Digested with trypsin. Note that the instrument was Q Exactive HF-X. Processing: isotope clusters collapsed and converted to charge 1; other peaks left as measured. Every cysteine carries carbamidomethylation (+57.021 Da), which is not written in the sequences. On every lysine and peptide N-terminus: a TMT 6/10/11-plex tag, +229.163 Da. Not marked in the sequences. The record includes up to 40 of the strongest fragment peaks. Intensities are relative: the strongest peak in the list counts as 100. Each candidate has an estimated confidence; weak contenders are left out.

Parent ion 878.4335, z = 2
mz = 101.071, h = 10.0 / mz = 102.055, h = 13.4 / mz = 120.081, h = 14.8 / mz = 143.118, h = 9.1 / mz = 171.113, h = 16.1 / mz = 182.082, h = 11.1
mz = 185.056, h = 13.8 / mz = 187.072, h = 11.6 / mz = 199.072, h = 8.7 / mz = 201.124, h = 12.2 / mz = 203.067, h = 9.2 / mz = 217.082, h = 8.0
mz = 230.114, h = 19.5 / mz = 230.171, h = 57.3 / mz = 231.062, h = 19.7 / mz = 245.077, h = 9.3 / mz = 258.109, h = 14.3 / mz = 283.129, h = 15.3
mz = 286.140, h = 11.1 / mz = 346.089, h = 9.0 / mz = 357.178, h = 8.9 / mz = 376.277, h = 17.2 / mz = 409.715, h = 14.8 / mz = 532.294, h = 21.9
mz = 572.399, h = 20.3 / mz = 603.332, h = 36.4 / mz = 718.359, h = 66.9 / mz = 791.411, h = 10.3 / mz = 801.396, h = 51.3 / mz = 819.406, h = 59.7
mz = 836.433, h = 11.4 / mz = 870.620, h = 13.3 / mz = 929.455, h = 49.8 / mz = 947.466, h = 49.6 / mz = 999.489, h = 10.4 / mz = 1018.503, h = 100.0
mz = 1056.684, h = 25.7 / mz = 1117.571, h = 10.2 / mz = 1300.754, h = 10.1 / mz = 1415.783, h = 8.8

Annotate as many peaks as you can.
101.071 = immonium Q, 143.118 = internal AV-CO, 171.113 = internal AV, 182.082 = y1, 187.072 = internal AD, 199.072 = internal DT-H2O, 201.124 = internal VT, 217.082 = internal DT, 230.114 = internal TQ, 230.171 = whole tag, 258.109 = internal AAD, 283.129 = y2, 286.140 = internal VAD, 357.178 = internal AVAD, 532.294 = b4, 603.332 = b5, 718.359 = b6, 791.411 = a7, 801.396 = b7-H2O, 819.406 = b7, 929.455 = b8-H2O, 947.466 = b8, 1018.503 = b9, 1117.571 = b10

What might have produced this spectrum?
SGSAADTQAVADAVTY - very strong, 99%

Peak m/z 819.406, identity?
The identity of the m/z 819.406 peak is b7: the first 7 residues (SGSAADT), charge 1+.

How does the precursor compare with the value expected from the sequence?
Since the calculated m/z is 878.4336, the error works out to -0.1 ppm.